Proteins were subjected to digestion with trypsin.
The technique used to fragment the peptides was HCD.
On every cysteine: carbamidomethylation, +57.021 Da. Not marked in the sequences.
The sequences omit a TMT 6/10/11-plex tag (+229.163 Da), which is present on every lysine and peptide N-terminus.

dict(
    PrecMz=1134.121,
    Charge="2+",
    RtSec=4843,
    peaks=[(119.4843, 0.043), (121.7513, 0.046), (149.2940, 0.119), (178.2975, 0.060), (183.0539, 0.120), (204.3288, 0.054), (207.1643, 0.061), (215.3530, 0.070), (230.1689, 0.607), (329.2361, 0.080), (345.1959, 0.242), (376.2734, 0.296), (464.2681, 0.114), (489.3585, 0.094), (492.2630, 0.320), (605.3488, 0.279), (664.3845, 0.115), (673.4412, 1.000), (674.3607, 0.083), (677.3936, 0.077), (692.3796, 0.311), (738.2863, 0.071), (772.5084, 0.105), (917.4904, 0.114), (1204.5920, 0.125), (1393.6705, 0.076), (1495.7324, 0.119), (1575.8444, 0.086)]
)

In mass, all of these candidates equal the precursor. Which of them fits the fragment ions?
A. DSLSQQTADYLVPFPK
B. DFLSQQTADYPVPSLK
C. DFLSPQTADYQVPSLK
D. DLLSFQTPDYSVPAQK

The answer is C.

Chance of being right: 99%
Marked peaks: 230.1689 -> intact tag, 345.1959 -> b1, 376.2734 -> y1, 464.2681 -> a2, 489.3585 -> y2, 492.2630 -> b2, 605.3488 -> b3, 664.3845 -> a4, 673.4412 -> y4, 674.3607 -> b4-H2O, 692.3796 -> b4, 772.5084 -> y5, 917.4904 -> b6, 1204.5920 -> b9, 1495.7324 -> b11, 1575.8444 -> y12